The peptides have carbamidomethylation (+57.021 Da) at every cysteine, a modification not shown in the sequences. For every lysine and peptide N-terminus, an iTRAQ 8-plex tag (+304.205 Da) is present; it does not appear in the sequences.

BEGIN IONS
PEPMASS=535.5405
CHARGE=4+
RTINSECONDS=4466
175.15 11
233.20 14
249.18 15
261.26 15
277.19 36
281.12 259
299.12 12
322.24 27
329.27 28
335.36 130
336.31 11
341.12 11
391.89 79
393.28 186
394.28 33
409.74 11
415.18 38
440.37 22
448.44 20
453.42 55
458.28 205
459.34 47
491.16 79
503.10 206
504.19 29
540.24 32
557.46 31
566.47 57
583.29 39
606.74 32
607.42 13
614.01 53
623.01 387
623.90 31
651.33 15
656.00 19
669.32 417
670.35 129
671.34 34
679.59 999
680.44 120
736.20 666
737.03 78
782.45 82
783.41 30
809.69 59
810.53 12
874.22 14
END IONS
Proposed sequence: DRPIEESLLLFEAM(ox)R (confidence 99%)
Intensity explained: 73%
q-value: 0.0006
Precursor neutral mass: 2138.133 Da
Peak identities: 322.24 y2, 393.28 y3, 669.32 y5, 335.36 y5²⁺, 782.45 y6, 391.89 y6²⁺, 448.44 y7²⁺, 458.28 b5²⁺, 566.47 b7²⁺, 623.01 b8²⁺, 679.59 b9²⁺, 736.20 b10²⁺, 809.69 b11²⁺, 557.46 b7-H2O²⁺, 614.01 b8-H2O²⁺, 394.28 y3 iso1, 670.35 y5 iso1, 783.41 y6 iso1

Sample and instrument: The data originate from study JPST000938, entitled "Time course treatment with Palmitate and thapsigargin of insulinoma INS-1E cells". The sample derives from Rattus rattus. Sample conditions: material: INS-1E insulinoma cells; strain: INS-1E. Cleavage enzyme: trypsin. Fragmentation: CID; instrument: LTQ Orbitrap Velos. Fragment m/z values are accurate only to about 0.5.